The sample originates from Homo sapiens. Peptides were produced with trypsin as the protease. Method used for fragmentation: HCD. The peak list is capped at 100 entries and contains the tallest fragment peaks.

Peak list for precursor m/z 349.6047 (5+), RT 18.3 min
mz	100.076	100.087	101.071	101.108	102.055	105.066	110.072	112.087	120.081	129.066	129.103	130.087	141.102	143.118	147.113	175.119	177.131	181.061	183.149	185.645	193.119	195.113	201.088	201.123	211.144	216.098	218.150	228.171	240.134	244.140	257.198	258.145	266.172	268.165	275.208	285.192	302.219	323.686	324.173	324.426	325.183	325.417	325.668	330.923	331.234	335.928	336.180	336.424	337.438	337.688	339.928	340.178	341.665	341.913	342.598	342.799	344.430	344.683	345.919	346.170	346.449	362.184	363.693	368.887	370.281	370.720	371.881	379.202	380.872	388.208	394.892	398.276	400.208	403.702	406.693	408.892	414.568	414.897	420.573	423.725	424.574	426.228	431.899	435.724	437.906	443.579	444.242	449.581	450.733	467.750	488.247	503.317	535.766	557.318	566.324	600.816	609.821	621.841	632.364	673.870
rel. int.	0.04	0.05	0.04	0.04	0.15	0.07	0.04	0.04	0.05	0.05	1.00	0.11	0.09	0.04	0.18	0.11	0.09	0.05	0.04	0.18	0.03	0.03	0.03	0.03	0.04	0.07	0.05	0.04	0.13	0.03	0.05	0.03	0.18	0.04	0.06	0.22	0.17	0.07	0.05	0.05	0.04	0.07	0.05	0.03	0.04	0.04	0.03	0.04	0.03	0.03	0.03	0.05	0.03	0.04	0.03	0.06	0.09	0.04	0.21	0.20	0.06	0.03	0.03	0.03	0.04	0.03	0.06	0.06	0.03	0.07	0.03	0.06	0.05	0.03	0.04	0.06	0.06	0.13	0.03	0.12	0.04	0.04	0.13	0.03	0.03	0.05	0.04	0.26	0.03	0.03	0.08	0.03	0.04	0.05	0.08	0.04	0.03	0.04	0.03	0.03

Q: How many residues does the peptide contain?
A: It contains 15 residues.

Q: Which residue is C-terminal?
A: Residue: lysine (K).

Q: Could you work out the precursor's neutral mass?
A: By the relation M = (m/z − 1.00728) × 5, M is 1742.987 Da.

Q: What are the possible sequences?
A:
1. KVGISQENKKEVEKK: high, 99%

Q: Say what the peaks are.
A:
- 147.113: y1
- 275.208: y2
- 503.317: y4
- 632.364: y5
- 566.324: y9^2
- 420.573: y10^3
- 673.870: y11^2
- 449.581: y11^3
- 228.171: b2
- 285.192: b3
- 398.276: b4
- 414.568: b11^3
- 129.103: y1-H2O
- 130.087: y1-NH3
- 557.318: y9-H2O^2
- 621.841: y10-NH3^2
- 211.144: b2-NH3
- 268.165: b3-NH3
- 101.108: a1
- 257.198: a3
- 370.281: a4
- 101.071: Imm-Q
- 102.055: Imm-E

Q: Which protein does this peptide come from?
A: PSME3-interacting protein (PSME3IP1, Q9GZU8), residues 121 to 135.